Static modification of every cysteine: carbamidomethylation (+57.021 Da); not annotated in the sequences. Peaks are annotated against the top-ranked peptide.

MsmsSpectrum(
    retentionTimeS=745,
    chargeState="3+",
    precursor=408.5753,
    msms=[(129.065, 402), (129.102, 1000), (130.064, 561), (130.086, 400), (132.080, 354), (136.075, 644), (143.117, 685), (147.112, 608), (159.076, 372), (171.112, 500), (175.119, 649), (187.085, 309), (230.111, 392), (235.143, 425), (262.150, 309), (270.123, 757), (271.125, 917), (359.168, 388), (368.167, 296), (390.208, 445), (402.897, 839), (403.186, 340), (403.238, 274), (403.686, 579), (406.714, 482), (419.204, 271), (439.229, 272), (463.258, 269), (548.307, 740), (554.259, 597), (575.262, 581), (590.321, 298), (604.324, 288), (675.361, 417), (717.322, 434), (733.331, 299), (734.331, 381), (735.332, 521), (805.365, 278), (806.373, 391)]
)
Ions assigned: y1-H2O 129.102, y1-NH3 130.086, y1 147.112, prec-NH3(3+) 402.897, y7(2+) 406.714, y8(2+) 463.258, y10(2+) 548.307, y5 604.324, y6 675.361
Potential peptides:
1. KAVLHATNLEK (99%)
Theoretical neutral mass: 1222.7034 Da
Precursor mass error: +0.6 ppm
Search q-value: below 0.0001
Protein: Signal recognition particle subunit SRP68 (srpa-68, Q20822)
Protein positions: 130-140
Protein's organism: Caenorhabditis elegans
Observed mass: 1222.704 Da
Order not fixed by the main ion series: A2-V3, T7-E10

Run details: Sample from Caenorhabditis elegans. Conditions of this sample: material: embryos; treatment: heat stress (26 °C); extract: GFP-Trap immunoprecipitation. The protease used was trypsin. MS instrument: Orbitrap Exploris 480 | fragmentation: HCD.